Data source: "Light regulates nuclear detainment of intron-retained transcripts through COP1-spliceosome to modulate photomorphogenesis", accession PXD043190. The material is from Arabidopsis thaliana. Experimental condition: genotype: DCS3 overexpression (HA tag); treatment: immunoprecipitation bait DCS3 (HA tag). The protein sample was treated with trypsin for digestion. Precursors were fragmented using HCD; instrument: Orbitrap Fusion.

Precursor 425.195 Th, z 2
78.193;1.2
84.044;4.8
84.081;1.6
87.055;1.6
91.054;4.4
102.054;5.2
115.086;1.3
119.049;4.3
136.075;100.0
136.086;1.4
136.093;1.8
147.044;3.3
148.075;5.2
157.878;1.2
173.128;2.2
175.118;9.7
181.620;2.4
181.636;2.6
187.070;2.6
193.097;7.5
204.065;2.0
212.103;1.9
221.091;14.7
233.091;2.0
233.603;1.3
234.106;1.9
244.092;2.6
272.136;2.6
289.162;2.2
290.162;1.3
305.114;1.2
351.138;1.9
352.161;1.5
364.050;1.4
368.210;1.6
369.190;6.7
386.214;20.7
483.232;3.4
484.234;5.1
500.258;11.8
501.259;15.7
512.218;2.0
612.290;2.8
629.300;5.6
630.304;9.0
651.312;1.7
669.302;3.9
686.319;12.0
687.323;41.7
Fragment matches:
175.118 → y1+
289.162 → y2+
386.214 → y3+
500.258 → y4+
629.300 → y5+
686.319 → y6+
221.091 → b2+
272.136 → y2-NH3+
369.190 → y3-NH3+
483.232 → y4-NH3+
193.097 → a2+
187.070 → int. GE
212.103 → int. NP
244.092 → int. EN
84.044 → imm. E-H2O
87.055 → imm. N
102.054 → imm. E
136.075 → imm. Y
Possible sequences:
1. YGENPNR [confident]
Elemental formula: C35H52N12O13
Calculated mass: 848.3777 Da
Intensity explained: 62%
Stretches of unproven order: none